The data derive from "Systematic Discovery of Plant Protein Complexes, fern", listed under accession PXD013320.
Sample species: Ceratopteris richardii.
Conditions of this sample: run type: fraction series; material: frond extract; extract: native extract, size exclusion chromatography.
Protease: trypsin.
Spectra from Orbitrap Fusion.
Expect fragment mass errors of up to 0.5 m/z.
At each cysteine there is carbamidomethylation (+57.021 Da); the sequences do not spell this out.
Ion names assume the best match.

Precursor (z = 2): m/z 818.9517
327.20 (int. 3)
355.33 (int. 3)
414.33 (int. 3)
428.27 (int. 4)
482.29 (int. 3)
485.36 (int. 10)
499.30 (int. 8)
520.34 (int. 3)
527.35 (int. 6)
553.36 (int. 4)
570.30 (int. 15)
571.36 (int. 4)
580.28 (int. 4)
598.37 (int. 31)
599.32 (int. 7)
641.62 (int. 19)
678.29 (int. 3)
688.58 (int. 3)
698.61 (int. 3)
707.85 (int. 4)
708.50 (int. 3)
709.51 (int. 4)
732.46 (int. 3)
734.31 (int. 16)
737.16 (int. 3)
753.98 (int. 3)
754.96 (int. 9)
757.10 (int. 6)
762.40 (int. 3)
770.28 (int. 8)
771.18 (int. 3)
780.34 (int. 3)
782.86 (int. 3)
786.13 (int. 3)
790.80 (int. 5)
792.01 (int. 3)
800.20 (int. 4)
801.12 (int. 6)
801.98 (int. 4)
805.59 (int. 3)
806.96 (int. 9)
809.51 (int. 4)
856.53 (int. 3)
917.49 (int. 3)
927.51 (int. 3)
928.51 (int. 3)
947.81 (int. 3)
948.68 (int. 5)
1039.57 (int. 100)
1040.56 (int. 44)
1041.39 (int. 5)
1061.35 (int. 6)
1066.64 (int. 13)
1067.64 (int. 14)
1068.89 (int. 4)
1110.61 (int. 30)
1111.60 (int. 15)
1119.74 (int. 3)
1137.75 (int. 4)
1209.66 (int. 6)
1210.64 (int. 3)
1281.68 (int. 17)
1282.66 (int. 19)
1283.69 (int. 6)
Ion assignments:
1039.57: y9
520.34: y9^2
1110.61: y10 +A
1209.66: y11 +V
734.31: y13^2 +WA
762.40: y14^2 +G
428.27: b4
527.35: b5 +V
598.37: b6 +A
580.28: b6-H2O
570.30: a6
499.30: a5 or y4-H2O
599.32: b6 13C
1040.56: y9 13C
1111.60: y10 13C
1210.64: y11 13C
What it could be: {"IGWAVAPPNLTWGVR": 0.90}
Modifications: none
Elemental formula: C78H117N21O18
Bond coverage: 5 of 14
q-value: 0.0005
Protein's organism: Ceratopteris richardii
Neutral mass: 1635.889 Da
Order not fixed by the main ion series: W3-A4, P7-R15